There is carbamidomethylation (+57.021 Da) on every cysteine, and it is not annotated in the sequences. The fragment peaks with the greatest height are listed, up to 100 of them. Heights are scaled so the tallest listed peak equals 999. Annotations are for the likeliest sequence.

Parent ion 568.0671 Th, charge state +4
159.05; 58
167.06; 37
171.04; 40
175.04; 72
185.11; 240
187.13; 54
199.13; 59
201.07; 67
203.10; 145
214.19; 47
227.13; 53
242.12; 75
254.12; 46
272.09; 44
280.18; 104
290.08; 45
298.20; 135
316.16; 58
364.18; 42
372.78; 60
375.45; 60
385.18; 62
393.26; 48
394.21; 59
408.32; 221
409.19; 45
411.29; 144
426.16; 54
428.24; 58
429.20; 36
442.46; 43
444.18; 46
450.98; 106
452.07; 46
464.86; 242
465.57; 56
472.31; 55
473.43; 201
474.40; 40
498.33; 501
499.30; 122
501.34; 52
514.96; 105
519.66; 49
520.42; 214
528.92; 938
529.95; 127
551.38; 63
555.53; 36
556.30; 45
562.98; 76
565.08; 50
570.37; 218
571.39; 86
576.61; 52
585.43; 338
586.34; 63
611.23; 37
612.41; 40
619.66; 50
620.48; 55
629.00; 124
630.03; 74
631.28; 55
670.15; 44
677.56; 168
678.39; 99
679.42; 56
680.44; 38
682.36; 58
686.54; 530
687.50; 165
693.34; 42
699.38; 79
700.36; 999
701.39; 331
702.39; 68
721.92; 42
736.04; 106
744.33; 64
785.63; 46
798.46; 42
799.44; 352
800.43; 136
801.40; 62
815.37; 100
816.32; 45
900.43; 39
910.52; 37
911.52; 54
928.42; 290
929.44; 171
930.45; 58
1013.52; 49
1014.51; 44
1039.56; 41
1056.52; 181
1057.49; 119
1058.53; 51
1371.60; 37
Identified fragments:
185.11,y1
298.20,y2
411.29,y3
498.33,y4
700.36,y6
799.44,y7
1013.52,y9
364.18,b3
501.34,b4
744.33,b6
815.37,b7
408.32,b7^2
928.42,b8
464.86,b8^2
1056.52,b9
528.92,b9^2
585.43,b10^2
629.00,b11^2
1371.60,b12
686.54,b12^2
736.04,b13^2
167.06,y1-H2O
280.18,y2-H2O
393.26,y3-H2O
394.21,y3-NH3
682.36,y6-H2O
910.52,b8-H2O
1039.56,b9-NH3
677.56,b12-H2O^2
499.30,y4 iso1
701.39,y6 iso1
800.43,y7 iso1
816.32,b7 iso1
929.44,b8 iso1
1057.49,b9 iso1
Best hit: K[+8.0142]VQHQDALQISDVVMASLLR[+10.0083]
ID confidence: secure
Other contenders: none
Formula: C85[13C]12H167N23[15N]6O30S
Monoisotopic mass: 2268.2379 Da
Error: +0.6 ppm
Matched intensity: 62%
Cleavages seen: 15 of 19
Organism: Homo sapiens

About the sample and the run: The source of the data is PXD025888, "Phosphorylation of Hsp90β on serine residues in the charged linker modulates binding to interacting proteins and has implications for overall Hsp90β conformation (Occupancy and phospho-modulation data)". Sample origin: Homo sapiens. What were the spectra measured on? Orbitrap Fusion. MS2 resolution: low (0.5 m/z tolerance).